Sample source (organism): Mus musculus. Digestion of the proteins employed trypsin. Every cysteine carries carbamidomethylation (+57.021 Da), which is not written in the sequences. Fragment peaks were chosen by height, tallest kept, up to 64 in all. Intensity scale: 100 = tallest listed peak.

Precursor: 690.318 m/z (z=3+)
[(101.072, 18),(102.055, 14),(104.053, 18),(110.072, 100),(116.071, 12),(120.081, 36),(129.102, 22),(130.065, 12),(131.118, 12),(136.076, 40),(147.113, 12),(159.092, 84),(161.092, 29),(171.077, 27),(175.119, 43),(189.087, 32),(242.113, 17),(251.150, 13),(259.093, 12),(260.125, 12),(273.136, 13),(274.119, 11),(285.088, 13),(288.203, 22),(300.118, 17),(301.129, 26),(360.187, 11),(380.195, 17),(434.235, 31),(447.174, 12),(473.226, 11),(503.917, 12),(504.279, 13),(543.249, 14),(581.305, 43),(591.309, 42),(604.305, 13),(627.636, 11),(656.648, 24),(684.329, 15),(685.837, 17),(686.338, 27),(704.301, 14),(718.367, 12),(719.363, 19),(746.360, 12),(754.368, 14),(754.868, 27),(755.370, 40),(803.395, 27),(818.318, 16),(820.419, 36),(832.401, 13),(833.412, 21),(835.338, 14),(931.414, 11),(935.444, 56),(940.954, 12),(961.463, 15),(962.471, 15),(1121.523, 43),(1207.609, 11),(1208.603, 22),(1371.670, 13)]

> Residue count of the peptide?
The peptide is 17 residues long.

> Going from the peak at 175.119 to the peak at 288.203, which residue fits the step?
Gap 113.084: leucine or isoleucine (L/I), residue mass 113.084.

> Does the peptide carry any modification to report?
No reportable modification.

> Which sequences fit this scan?
LCSNTQMLWDQTSSEIR - very high, 98%

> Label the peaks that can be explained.
* 101.072 = immonium Q
* 102.055 = immonium E
* 104.053 = immonium M
* 159.092 = immonium W
* 175.119 = y1
* 274.119 = b2
* 288.203 = y2
* 504.279 = y4
* 591.309 = y5
* 704.301 = b6
* 803.395 = y7-NH3
* 818.318 = b7-NH3
* 820.419 = y7
* 835.338 = b7
* 935.444 = y8
* 1121.523 = y9